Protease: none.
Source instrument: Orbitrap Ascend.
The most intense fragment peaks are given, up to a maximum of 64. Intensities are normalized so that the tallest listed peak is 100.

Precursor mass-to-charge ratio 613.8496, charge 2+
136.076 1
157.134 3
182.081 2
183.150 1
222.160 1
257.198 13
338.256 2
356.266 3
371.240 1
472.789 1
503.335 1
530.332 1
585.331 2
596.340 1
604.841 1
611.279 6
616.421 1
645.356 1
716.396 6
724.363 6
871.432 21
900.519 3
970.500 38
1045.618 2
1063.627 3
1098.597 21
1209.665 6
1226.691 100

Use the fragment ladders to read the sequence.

Charge 2+ and m/z 613.8496 put the neutral mass of the precursor at 1225.685 Da.

Starting from water plus a proton (19.018), the y series reads from the C-terminus:
y1 182.081: +163.063 = Y
y? 611.279: +429.198 = a stretch that the mass alone does not identify
y? 724.363: +113.084 = L/I
y? 871.432: +147.069 = F
y? 970.500: +99.068 = V
y? 1098.597: +128.097 = K
From: last y ion; to: whole peptide (MH+); difference: 128.09 = K

Take a proton (1.007) as the start and read the b series from the N-terminus:
b2 257.198: +256.191 = possibly K + K
b3 356.266: +99.068 = V
b4 503.335: +147.069 = F
b5 616.421: +113.086 = L/I
b? 1045.618: +429.197 = a stretch that the mass alone does not identify
Last b -> MH+ - H2O (whole peptide): 163.06 = Y

What the steps support is KKVFL[gap 429.197]Y; they leave the rest open. Any L could be I.

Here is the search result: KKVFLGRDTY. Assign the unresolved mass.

GRDT accounts for the 429.197 gap (calc. 429.197).
Peptide mass: 1225.682 Da (calculated).

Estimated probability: 0.99
Annotation: 136.076 [Imm-Y], 182.081 [y1], 257.198 [b2], 338.256 [b3-H2O], 356.266 [b3], 472.789 [b8 2+], 503.335 [b4], 604.841 [parent-H2O 2+], 611.279 [y5], 616.421 [b5], 724.363 [y6], 871.432 [y7], 970.500 [y8], 1045.618 [b9], 1098.597 [y9], 1226.691 [parent]